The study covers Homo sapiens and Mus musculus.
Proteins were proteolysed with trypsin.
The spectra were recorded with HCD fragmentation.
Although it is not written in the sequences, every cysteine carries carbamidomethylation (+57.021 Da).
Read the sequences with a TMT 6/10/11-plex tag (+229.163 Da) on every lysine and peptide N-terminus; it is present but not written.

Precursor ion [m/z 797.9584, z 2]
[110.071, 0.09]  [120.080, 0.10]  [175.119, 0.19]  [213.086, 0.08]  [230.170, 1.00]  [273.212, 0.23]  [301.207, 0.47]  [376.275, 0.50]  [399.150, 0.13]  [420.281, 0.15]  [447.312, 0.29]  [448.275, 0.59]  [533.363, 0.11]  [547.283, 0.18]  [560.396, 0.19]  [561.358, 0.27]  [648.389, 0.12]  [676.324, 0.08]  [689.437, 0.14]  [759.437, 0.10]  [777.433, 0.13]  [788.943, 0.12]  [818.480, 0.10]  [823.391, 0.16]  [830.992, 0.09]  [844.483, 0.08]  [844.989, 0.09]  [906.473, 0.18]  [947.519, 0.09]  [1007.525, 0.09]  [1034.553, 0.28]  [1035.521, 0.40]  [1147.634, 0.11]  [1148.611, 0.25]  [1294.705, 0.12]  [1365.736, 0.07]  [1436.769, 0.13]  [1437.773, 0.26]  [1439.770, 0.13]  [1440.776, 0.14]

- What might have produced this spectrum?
  AFISEEEIAK, secure

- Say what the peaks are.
  * 376.275 = y1
* 447.312 = y2
* 560.396 = y3
* 689.437 = y4
* 818.480 = y5
* 947.519 = y6
* 1034.553 = y7
* 1147.634 = y8
* 1294.705 = y9
* 301.207 = b1
* 448.275 = b2
* 561.358 = b3
* 648.389 = b4
* 777.433 = b5
* 906.473 = b6
* 1035.521 = b7
* 1148.611 = b8
* 273.212 = a1
* 420.281 = a2
* 533.363 = a3
* 1007.525 = a7
* 788.943 = precursor-H2O^2
* 120.080 = immonium F
* 230.170 = whole tag

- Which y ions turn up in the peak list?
  y1, y2, y3, y4, y5, y6, y7, y8 and y9.

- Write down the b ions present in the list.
  b1, b2, b3, b4, b5, b6, b7 and b8.

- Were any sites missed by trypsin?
  No missed sites.

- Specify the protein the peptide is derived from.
  Chromosome alignment-maintaining phosphoprotein 1 (CHAMP1, Q96JM3, Homo sapiens), residues 691 to 700 (not unique: other genes encoding it, 1).